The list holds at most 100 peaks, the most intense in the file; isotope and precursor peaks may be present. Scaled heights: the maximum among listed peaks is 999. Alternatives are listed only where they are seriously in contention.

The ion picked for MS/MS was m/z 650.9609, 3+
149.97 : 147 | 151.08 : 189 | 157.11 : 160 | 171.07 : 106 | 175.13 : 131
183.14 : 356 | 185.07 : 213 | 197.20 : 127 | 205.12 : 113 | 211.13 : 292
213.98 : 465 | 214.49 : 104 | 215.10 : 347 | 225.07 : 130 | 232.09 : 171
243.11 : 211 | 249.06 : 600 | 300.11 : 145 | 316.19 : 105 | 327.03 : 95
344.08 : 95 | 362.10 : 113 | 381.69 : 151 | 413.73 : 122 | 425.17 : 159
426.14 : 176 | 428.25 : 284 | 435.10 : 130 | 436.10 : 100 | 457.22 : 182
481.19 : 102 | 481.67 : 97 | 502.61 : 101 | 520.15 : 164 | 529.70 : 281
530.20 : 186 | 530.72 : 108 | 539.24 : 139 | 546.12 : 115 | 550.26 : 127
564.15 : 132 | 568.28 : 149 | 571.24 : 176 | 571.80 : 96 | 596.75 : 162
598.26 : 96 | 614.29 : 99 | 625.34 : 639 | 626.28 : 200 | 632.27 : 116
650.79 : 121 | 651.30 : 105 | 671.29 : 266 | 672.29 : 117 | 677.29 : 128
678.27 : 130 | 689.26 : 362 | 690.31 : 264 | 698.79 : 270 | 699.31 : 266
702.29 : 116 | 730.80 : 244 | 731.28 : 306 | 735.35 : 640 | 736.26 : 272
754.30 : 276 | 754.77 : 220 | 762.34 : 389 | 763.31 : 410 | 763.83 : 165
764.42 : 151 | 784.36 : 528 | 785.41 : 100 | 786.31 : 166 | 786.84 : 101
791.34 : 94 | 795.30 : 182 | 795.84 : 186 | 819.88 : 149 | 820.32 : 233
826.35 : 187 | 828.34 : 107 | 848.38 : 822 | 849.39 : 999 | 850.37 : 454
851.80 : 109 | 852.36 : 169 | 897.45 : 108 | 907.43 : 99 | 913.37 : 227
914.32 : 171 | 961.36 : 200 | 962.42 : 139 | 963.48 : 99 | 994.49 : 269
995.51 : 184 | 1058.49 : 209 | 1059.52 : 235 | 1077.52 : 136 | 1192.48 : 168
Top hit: TM[Oxidation]IEGFDDISHGGM[Oxidation]PVGR
Est. probability: 99%
Calculated monoisotopic mass: 1949.8611 Da | Share of listed intensity explained: 24% | Cleavages seen: 12 of 17 | Source protein: Circadian clock oscillator protein KaiC (kaiC, Q10Y24) | Species: Trichodesmium erythraeum | Order taken from the database: T1-M2, F6-D7, D8-I9, G13-M14, P15-V16
Matched peaks: 175.13 = y_1, 232.09 = y_2, 428.25 = y_4, 632.27 = y_6, 689.26 = y_7, 826.35 = y_8, 913.37 = y_9, 457.22 = y_9^2+, 571.24 = y_11^2+, 702.29 = y_13^2+, 731.28 = y_14^2+, 795.30 = y_15^2+, 249.06 = b_2, 362.10 = b_3, 762.34 = b_14^2+, 213.98 = y_2-H2O, 614.29 = y_6-H2O, 671.29 = y_7-H2O, 530.20 = b_5-H2O, 677.29 = b_6-H2O, 672.29 = y_7-H2O isotope, 914.32 = y_9 isotope

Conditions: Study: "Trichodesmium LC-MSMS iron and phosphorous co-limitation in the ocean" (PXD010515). The sample comes from Trichodesmium erythraeum IMS101. Sample details: strain: IMS101. Peptides were produced with trypsin as the protease. Measurements were performed with Orbitrap Fusion as the instrument. Low-resolution MS/MS; allow 0.5 m/z on fragment masses.